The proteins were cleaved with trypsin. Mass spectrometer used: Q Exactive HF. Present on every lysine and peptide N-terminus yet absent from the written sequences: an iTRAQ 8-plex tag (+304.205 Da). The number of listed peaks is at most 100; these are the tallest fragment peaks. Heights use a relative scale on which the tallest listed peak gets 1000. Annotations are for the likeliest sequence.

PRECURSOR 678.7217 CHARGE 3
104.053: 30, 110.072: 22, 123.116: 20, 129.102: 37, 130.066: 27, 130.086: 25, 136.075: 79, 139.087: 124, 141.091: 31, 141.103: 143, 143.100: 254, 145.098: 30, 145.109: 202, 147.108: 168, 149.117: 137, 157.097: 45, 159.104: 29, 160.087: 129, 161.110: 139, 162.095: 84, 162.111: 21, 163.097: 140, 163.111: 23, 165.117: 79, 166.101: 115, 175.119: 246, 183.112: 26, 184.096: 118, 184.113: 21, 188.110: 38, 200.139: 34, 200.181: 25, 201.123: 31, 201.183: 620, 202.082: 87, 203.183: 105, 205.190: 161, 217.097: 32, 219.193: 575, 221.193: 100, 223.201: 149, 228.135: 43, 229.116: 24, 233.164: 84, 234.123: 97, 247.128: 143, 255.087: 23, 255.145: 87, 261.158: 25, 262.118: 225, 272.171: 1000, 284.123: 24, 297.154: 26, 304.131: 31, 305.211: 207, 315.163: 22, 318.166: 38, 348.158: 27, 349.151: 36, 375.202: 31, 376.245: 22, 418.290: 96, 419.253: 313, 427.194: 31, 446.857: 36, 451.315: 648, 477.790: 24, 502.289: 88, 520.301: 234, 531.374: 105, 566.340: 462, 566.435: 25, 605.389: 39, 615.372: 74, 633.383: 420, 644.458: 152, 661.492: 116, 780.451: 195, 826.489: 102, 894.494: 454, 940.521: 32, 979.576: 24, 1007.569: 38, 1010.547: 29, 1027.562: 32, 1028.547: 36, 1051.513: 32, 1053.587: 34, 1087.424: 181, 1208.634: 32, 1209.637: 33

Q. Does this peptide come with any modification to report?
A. No reportable modification.

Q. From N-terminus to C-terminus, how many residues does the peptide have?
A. 12 residues.

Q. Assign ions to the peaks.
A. 451.32 -> y1 | 566.34 -> y2 | 826.49 -> y4 | 1027.56 -> y6 | 419.25 -> b1 | 520.30 -> b2 | 633.38 -> b3 | 780.45 -> b4 | 894.49 -> b5 | 1007.57 -> b6 | 1010.55 -> y6-NH3 | 502.29 -> b2-H2O | 615.37 -> b3-H2O | 605.39 -> a3 | 979.58 -> a6 | 297.15 -> internal NLS-H2O | 315.16 -> internal NLS | 349.15 -> internal SNF | 375.20 -> internal LFN | 305.21 -> whole tag

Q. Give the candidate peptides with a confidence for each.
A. NTLFNLSNFLDK, probability 99%

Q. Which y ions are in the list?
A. y1, y2, y4 and y6.

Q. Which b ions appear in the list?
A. b1, b2, b3, b4, b5 and b6.